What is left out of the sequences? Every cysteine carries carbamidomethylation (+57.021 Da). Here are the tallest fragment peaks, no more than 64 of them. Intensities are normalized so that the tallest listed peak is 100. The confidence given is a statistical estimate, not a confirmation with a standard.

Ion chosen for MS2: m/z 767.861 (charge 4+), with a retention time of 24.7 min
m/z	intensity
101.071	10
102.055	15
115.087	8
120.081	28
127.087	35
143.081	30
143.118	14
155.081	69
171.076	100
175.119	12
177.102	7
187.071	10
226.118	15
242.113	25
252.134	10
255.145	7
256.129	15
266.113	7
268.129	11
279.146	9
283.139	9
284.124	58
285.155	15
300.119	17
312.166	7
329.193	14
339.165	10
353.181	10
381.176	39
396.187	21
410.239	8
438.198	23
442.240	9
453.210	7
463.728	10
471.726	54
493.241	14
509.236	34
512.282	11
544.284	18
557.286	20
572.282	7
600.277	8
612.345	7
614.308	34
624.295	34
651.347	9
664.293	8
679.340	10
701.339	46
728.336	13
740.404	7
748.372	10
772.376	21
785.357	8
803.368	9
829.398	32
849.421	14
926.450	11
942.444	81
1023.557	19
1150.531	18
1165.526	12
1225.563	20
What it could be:
1) GLP(ox)GPP(ox)GAP(ox)GPQGFQGPPGEPGEP(ox)GASGPMGPR, doubtful
Peaks accounted for: 942.44 is y10, 284.12 is internal PGE, 471.73 is y10++, 701.34 is y7, 381.18 is internal P(ox)GPP(ox), 509.24 is internal P(ox)GPP(ox)GA, 614.31 is y6, 829.40 is y9, 120.08 is immonium F, 242.11 is internal P(ox)GA, 438.20 is internal P(ox)GPP(ox)G, 396.19 is internal P(ox)GPQ, 772.38 is y8, 1225.56 is y13, 557.29 is y5, 300.12 is internal GEP(ox), 102.06 is immonium E, 143.12 is a2, 329.19 is y3, 175.12 is y1, 268.13 is internal P(ox)GP, 101.07 is immonium Q, 679.34 is b8, 339.17 is internal PP(ox)GA, 252.13 is internal GPP, 651.35 is a8, 283.14 is internal GPQ, 803.37 is y17++, 279.15 is y5++, 600.28 is internal P(ox)GPQGF, 266.11 is internal PGE-H2O, 255.15 is y2-NH3, 453.21 is internal P(ox)GPQG, 312.17 is y3-NH3

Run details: The origin of the sample is Homo sapiens. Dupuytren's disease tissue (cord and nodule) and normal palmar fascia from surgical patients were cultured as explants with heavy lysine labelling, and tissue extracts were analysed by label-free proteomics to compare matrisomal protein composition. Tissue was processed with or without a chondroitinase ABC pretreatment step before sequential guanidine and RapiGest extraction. The sample: material: normal palmar fascia explant tissue; clinical group: normal (carpal tunnel surgery control). Proteins were digested with trypsin. These spectra were measured on Q Exactive.